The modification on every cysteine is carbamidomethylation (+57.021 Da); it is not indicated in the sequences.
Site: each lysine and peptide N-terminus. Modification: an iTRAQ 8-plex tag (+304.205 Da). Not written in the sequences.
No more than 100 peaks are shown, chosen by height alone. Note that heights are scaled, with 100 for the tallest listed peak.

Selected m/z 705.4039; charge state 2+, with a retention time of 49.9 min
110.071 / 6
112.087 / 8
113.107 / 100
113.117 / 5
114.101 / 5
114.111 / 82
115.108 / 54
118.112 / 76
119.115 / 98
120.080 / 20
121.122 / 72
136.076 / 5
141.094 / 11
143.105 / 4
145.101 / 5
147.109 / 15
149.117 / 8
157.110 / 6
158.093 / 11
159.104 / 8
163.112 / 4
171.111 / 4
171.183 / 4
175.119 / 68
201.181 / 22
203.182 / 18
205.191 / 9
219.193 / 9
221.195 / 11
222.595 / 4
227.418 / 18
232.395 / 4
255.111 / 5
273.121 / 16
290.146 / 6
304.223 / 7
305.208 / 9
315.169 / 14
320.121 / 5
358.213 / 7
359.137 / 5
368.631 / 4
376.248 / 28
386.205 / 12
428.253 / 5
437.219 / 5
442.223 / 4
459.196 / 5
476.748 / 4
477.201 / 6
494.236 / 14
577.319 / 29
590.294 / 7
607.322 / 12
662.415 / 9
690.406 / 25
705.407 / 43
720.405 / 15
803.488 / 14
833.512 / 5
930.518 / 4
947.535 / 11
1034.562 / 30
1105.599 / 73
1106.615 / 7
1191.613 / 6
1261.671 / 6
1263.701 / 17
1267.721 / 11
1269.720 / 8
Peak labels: immonium R-NH3 = 112.087 | reporter = 113.107 | reporter = 113.117 | reporter = 114.101 | reporter = 114.111 | reporter = 115.108 | reporter = 118.112 | reporter = 119.115 | reporter = 121.122 | y(1)-H2O = 157.110 | y(1)-NH3 = 158.093 | y(1) = 175.119 | y(2)-NH3 = 273.121 | y(2) = 290.146 | int(SNL) = 315.169 | b(1) = 376.248 | int(SNLL) = 428.253 | y(3) = 437.219 | y(4)-NH3 = 477.201 | y(4) = 494.236 | b(3) = 577.319 | y(5)-NH3 = 590.294 | y(5) = 607.322 | a(4) = 662.415 | b(4) = 690.406 | prec²⁺ = 705.407 | y(6) = 720.405 | b(5) = 803.488 | y(8)-NH3 = 930.518 | y(8) = 947.535 | y(9) = 1034.562
Best match: ASNLLLGFDR
Confidence in the match: 0.99
Calculated mass: 1408.7981 Da
Error: -3.5 ppm
Intensity explained: 69%
Bond coverage: 9 of 9
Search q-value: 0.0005
From protein: Sortilin-related receptor (SORL1, A0A452FGN5)
Position in protein: 212-221
Protein's organism: Capra hircus
Neutral mass: 1408.793 Da

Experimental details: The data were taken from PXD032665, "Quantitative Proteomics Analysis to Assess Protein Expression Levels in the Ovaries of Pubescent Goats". Sample species: Capra hircus. Conditions of this sample: strain: Anhui white goat; material: ovary; itraq mix: prepubertal and pubertal ovaries. Peptides were produced with trypsin as the protease. These spectra were measured on Q Exactive HF.